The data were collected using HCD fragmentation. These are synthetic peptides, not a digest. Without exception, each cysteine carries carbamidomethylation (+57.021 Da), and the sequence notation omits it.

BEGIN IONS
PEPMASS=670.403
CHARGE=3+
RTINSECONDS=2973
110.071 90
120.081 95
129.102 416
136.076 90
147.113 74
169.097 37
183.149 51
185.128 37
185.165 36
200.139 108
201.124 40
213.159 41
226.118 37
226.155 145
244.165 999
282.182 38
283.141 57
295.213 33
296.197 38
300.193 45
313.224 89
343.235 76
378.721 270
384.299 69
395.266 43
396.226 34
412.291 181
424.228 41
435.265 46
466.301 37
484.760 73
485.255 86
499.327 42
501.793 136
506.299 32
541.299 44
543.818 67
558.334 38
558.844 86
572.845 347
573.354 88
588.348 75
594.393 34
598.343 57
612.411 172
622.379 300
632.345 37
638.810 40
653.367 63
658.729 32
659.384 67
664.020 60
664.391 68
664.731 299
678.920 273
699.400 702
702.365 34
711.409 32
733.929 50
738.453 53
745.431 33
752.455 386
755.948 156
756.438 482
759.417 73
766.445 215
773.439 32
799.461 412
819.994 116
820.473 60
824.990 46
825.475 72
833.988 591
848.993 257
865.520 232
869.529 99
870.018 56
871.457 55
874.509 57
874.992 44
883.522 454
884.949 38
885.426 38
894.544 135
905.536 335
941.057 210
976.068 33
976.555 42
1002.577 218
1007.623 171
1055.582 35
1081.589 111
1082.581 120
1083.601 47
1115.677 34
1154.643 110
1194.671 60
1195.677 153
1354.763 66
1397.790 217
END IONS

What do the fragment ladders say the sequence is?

For the precursor at m/z 670.403 in charge state 3+, the neutral mass is 2008.187 Da.

y-ion series, C-terminus onward, starting at 19.018 (water plus a proton):
y1 147.113: +128.095 = K
y2 244.165: +97.052 = P
y3 343.235: +99.070 = V
y4 506.299: +163.064 = Y
y5 653.367: +147.068 = F
y6 766.445: +113.078 = L/I
y7 865.520: +99.075 = V
y8 1002.577: +137.057 = H
y 1397.790: +395.213 = a gap (residues unknown)
From the last y ion to the whole peptide (MH+): 611.40 = a gap (residues unknown)

The b ions, taken from the N-terminus, build up from a proton (1.007):
b2 200.139: +199.132 = a gap that may be A + K (this step gives no order)
b3 313.224: +113.085 = L/I
b4 412.291: +99.067 = V
b5 499.327: +87.036 = S
b6 612.411: +113.084 = L/I
b 894.544: +282.133 = a gap (residues unknown)
b 1007.623: +113.079 = L/I

Partial sequence: <199.132>LVSL<282.133>LHVLFYVPK. Any L could be I.

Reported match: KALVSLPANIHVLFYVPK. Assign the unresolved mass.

KA weighs 199.132, for the gap of 199.132.
PAN weighs 282.133, for the gap of 282.133.
The whole peptide comes to 2008.187 Da, against 2008.187 measured.

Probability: 0.99
Peaks accounted for:
  110.07 imm H
  120.08 imm F
  129.10 y1-H2O
  136.08 imm Y
  147.11 y1
  169.10 int(PA)
  185.13 int(AL)
  185.17 int(LV-CO)
  200.14 b2
  201.12 int(SL)
  213.16 int(LV)
  226.16 y2-H2O
  244.17 y2
  282.18 int(LPA)
  283.14 int(PAN)
  295.21 b3-H2O
  296.20 b3-NH3
  300.19 int(LVS)
  313.22 b3
  343.24 y3
  384.30 a4
  395.27 b4-NH3
  396.23 int(LPAN)
  412.29 b4
  499.33 b5
  501.79 y8++
  506.30 y4
  558.33 y9++
  572.85 b11++
  594.39 b6-H2O
  612.41 b6
  622.38 b12++
  653.37 y5
  664.39 parent-H2O+++
  664.73 parent-NH3+++
  678.92 b13++
  699.40 y12++
  752.46 b14++
  755.95 y13++
  766.45 y6
  799.46 y14++
  824.99 b15-H2O++
  825.48 b15-NH3++
  833.99 b15++
  848.99 y15++
  865.52 y7
  874.51 b16-H2O++
  883.52 b16++
  894.54 b9
  905.54 y16++
  941.06 y17++
  1002.58 y8
  1007.62 b10
  1397.79 y12